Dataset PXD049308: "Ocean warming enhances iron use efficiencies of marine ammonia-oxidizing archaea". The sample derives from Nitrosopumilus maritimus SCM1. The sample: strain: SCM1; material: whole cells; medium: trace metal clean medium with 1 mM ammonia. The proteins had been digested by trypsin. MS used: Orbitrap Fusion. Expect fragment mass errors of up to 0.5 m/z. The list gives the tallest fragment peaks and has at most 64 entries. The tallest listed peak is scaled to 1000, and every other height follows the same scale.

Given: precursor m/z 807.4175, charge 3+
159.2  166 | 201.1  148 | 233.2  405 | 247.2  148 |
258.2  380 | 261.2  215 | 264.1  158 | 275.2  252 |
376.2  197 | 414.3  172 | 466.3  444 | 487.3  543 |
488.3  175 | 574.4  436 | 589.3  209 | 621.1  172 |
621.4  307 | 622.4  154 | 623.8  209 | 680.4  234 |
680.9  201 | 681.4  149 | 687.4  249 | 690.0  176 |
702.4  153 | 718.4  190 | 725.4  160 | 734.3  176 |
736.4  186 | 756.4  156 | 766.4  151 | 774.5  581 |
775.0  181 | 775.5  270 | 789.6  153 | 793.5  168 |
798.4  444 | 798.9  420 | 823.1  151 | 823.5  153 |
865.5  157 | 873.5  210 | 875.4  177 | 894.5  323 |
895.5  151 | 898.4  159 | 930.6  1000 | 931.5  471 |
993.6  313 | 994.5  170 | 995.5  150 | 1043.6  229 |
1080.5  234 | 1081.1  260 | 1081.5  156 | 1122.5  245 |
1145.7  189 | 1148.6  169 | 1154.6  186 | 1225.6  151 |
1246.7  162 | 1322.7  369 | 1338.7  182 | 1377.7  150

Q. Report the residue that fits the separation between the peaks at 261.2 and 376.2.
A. Delta = 115.0; match: aspartate (D) (residue mass 115.0).

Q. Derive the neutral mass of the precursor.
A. Applying (m/z − 1.00728) × 3 yields 2419.231 Da.

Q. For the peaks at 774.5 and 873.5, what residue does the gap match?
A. The gap comes to 99.0. The residue that fits is valine (V), residue mass 99.1.

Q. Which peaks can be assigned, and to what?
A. {"y2": 275.2, "y4": 487.3, "y5": 574.4, "y6": 687.4, "y7": 774.5, "y8": 873.5, "y9": 930.6, "y10": 1043.6, "y16²⁺": 865.5, "y20²⁺": 1080.5, "b2": 261.2, "b3": 376.2, "b10": 1148.6, "b12": 1377.7, "y2-NH3": 258.2, "y7-H2O": 756.4, "b12-H2O²⁺": 680.4, "a2": 233.2, "y4 13C": 488.3, "y9 13C": 931.5}

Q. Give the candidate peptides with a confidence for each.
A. {"IFDTTLRDGEQTLGVSLSPDQK": 0.99}